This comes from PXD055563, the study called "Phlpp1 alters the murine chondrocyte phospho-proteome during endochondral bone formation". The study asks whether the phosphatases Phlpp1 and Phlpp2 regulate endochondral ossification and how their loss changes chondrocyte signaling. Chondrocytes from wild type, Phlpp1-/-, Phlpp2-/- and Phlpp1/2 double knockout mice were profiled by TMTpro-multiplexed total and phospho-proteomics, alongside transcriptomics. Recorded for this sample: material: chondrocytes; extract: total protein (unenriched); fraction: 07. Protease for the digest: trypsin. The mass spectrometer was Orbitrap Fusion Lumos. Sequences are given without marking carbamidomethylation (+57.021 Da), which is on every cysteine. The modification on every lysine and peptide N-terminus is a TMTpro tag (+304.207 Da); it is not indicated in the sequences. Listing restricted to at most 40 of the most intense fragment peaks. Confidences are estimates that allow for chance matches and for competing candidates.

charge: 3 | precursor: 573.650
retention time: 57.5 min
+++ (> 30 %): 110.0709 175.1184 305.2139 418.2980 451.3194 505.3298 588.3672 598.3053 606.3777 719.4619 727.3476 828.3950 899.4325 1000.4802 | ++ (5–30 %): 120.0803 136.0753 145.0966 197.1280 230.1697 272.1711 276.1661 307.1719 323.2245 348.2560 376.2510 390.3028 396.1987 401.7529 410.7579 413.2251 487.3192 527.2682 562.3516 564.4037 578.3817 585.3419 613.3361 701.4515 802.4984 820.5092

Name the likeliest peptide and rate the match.
LSTLTATEANHTR
P(correct): 99%

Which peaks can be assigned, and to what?
  110.0709 H immonium
  175.1184 y1
  276.1661 y2
  305.2139 tag ion
  390.3028 a1
  396.1987 y3-NH3
  413.2251 y3
  418.2980 b1
  487.3192 b2-H2O
  505.3298 b2
  527.2682 y4
  578.3817 a3
  588.3672 b3-H2O
  598.3053 y5
  606.3777 b3
  701.4515 b4-H2O
  719.4619 b4
  727.3476 y6
  802.4984 b5-H2O
  820.5092 b5
  828.3950 y7
  899.4325 y8
  1000.4802 y9

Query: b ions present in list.
b1, b2, b3, b4 and b5.

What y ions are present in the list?
y1, y2, y3, y4, y5, y6, y7, y8 and y9.